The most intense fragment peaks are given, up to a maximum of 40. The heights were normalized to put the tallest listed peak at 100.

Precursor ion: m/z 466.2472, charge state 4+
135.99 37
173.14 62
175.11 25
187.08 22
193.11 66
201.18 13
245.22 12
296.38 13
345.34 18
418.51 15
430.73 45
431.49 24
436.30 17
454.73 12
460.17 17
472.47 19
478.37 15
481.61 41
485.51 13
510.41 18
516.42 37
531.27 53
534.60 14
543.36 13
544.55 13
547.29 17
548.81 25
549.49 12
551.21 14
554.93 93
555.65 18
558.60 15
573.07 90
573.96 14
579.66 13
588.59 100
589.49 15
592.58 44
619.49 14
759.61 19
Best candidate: SLDRFVGTARPDMALGR
Estimated probability: 0.99
PTMs: none | Molecular formula: C79H132N26O24S | Mass error: -1.7 ppm | Intensity explained: 37% | Cleavages seen: 8 of 16 | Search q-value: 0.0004 | Precursor neutral mass: 1860.960 Da
Fragment matches: 173.14 a2, 175.11 y1, 201.18 b2, 345.34 y3, 472.47 b4, 516.42 y14^3+, 543.36 b10-18^2+, 547.29 y5, 554.93 y15^3+, 573.07 y11^2+, 619.49 b5, 759.61 y7 or b14^2+

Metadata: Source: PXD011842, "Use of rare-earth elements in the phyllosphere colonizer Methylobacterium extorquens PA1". This one is from Methylorubrum extorquens PA1. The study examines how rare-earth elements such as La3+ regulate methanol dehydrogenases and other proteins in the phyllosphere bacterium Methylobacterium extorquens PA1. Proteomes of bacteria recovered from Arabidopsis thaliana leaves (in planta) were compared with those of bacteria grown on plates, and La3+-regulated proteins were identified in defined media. The digestion used trypsin. Recorded with HCD fragmentation (instrument: Orbitrap Fusion). Expect fragment mass errors of up to 0.5 m/z.